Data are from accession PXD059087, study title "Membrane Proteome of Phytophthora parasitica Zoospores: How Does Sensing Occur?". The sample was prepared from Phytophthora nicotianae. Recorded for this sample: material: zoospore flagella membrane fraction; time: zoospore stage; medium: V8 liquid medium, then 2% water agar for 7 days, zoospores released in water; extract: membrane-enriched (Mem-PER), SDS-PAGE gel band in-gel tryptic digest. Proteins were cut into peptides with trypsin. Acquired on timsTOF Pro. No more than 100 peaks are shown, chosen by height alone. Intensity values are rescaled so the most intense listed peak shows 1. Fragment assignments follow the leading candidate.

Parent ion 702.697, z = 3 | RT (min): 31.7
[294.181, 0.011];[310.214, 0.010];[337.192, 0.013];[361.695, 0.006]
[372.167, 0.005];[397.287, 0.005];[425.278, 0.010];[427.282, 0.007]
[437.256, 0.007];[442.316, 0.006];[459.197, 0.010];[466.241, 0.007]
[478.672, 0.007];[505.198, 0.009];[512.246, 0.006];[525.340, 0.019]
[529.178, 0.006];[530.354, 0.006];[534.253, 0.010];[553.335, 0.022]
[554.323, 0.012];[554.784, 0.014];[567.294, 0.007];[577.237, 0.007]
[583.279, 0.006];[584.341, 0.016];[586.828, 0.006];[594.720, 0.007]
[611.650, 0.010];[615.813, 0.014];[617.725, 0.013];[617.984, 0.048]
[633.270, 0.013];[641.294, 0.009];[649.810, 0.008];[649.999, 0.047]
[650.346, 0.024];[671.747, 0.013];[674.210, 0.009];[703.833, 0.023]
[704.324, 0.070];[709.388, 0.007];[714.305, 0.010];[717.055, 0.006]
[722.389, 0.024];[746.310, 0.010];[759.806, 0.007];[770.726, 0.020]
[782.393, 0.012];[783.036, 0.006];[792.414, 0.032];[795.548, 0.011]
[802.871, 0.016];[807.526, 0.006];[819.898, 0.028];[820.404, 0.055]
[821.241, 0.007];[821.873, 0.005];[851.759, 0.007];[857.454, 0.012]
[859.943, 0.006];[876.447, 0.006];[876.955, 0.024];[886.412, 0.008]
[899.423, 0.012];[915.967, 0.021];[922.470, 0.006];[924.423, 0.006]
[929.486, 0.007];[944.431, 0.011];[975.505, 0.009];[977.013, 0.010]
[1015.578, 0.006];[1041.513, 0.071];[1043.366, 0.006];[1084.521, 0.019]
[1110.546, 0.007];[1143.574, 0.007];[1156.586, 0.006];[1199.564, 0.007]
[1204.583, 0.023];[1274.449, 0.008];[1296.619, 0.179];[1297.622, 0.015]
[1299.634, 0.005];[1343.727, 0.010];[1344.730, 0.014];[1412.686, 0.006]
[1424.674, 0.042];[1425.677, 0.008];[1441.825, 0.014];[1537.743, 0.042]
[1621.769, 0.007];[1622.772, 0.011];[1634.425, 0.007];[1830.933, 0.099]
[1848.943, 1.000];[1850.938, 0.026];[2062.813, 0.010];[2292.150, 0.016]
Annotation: 792.414 [y_6], 1084.521 [y_8], 1537.743 [y_12], 819.898 [y_13(2+)], 876.447 [y_14(2+)], 1848.943 [y_15], 649.999 [y_16(3+)], 567.294 [y_4-NH3], 534.253 [y_8-NH3(2+)], 704.324 [y_11-NH3(2+)], 1621.769 [y_13-NH3], 1830.933 [y_15-H2O], 915.967 [y_15-H2O(2+)], 310.214 [internal VPL], 425.278 [internal PLTL], 553.335 [internal PLTLQ], 820.404 [y_13(2+) M+1], 1622.772 [y_13-NH3 M+1]
Best match: ASVPLTLQPDYEAHFYVR - fairly confident
Calculated mass: 2105.0582 Da; Cleavages seen: 7 of 17; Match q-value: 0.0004; Observed mass: 2105.069 Da; Order taken from the database: A1-S2, L7-D10, Y11-E12, A13-R18